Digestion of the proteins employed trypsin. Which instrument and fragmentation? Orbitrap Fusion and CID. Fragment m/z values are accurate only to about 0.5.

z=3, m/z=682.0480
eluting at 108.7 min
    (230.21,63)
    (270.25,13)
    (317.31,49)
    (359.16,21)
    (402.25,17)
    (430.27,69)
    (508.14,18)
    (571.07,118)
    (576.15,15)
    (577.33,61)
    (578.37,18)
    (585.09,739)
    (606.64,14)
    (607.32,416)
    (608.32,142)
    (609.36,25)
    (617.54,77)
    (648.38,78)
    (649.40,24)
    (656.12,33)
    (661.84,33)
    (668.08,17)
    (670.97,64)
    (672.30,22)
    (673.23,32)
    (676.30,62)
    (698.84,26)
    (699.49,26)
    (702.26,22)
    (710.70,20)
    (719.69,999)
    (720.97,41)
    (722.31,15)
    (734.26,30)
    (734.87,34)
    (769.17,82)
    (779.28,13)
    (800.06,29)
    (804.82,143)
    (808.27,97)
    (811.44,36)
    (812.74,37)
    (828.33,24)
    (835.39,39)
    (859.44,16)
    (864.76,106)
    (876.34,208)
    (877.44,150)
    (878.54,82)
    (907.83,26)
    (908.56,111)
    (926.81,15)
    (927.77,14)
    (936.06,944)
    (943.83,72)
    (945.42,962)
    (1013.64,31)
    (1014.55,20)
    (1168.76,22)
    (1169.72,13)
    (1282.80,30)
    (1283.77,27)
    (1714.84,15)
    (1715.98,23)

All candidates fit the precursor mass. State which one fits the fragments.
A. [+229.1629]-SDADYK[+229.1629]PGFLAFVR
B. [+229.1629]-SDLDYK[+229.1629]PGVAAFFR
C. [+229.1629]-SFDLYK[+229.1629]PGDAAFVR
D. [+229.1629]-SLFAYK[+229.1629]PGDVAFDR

D. Number of matched b and y ions: 3 for A, 5 for B, 4 for C and 21 for D.

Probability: 99%
Peak labels:
y5+	607.32
y6+	722.31
y7+	779.28
y8+	876.34
y9++	617.54
y10++	698.84
y11++	734.87
y12++	808.27
y13++	864.76
b1+	317.31
b2+	430.27
b3+	577.33
b4+	648.38
b5+	811.44
b6+	1168.76
b6++	585.09
b8++	661.84
b9++	719.69
b10++	769.17
b11++	804.82
a2+	402.25
y13-NH3+++ or y13-H2O+++	571.07
precursor-H2O+++	676.30
b3+ isotope	578.37
y5+ isotope	608.32
b4+ isotope	649.40
y8+ isotope	877.44
b6+ isotope	1169.72